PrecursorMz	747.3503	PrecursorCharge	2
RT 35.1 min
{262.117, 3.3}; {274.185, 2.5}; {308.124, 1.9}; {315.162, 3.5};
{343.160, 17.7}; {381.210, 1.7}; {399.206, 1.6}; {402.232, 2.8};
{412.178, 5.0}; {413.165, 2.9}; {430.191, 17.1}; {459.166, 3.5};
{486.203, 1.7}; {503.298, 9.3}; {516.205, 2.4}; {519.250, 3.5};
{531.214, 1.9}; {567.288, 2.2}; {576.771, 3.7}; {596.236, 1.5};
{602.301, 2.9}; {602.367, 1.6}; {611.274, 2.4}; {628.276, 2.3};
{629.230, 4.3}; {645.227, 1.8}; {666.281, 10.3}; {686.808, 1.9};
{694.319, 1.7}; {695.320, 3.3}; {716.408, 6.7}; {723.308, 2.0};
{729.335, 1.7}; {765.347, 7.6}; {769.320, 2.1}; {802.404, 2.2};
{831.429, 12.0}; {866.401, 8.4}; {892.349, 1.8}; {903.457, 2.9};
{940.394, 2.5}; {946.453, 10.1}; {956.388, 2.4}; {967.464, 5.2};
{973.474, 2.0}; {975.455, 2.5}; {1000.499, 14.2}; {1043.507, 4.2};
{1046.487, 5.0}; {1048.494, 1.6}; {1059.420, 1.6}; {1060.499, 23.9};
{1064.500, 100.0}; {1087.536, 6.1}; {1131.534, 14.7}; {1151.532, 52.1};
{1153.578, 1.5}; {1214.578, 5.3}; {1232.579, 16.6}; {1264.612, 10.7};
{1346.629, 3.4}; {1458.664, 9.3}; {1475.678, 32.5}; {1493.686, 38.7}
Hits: no reliable match

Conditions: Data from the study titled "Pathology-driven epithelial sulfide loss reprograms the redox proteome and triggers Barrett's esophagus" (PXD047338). The biological source of the sample is Homo sapiens. Experimental condition: material: esophageal biopsy. The proteins were cleaved with trypsin. MS used: timsTOF Pro 2.